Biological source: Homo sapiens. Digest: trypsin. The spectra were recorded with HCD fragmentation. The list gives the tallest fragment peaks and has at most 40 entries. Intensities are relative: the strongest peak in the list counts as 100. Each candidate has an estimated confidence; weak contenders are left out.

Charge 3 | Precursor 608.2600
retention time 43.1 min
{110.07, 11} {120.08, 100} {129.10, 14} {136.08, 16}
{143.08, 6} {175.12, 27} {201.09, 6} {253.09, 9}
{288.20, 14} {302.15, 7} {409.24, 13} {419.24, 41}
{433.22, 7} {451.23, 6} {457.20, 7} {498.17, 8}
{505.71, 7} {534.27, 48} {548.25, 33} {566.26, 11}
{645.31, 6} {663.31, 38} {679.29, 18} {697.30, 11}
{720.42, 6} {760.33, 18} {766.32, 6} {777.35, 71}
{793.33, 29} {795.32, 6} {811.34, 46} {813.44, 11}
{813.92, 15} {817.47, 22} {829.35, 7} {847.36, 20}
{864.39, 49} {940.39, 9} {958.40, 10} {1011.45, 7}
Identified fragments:
mz,ion
110.07,imm. H
120.08,imm. F
175.12,y1+
201.09,b2+
253.09,HD internal
288.20,y2+
419.24,y3+
433.22,b4-H2O+
451.23,b4+
498.17,HDMN internal
534.27,y4+
548.25,b5-H2O+
566.26,b5+
663.31,y5+
679.29,b6-H2O+
697.30,b6+
760.33,y6-NH3+
777.35,y6+
793.33,b7-H2O+
811.34,b7+
847.36,y7-NH3+
864.39,y7+
940.39,b8-H2O+
958.40,b8+
1011.45,y8+
Candidate: EAIHDMNFSNEDMIR via the M+1 peak (prob. 90%)
Elemental formula: C75H116N22O27S2
Share of listed intensity explained: 81%
Precursor neutral mass: 1821.758 Da (M+1 peak)